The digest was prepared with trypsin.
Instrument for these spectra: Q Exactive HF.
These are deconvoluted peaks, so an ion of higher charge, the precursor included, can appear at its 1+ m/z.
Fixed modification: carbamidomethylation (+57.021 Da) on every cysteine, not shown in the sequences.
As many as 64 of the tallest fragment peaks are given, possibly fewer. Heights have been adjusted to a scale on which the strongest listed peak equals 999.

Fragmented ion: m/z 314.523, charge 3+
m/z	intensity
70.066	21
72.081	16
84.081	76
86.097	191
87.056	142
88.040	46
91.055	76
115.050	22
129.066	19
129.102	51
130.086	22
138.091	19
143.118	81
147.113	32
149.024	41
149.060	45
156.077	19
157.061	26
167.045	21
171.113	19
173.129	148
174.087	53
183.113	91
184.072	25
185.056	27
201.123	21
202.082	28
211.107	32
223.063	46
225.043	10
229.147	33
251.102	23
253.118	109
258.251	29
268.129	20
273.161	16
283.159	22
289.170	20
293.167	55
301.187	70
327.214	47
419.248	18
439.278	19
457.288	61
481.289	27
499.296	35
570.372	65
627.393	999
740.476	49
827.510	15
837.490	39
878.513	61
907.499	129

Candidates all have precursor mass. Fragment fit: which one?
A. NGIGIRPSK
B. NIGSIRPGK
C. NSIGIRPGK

The answer is C. The number of matched b and y ions is 2 for A, 6 for B and 9 for C.

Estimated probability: 0.99
Annotation:
y1: 147.113
y3: 301.187
y4: 457.288
y4 2+: 229.147
y5: 570.372
y6: 627.393
y7: 740.476
y8: 827.510
b2: 202.082
y1-H2O: 129.102
y1-NH3: 130.086
y4-H2O: 439.278
b2-H2O: 184.072
b2-NH3: 185.056
a1: 87.056
a2: 174.087
int(IG-CO): 143.118
int(IG): 171.113
int(SI-CO): 173.129
int(SI-H2O): 183.113
int(SI): 201.123
int(GIR): 327.214
immonium P: 70.066
immonium K-NH3: 84.081
immonium L/I: 86.097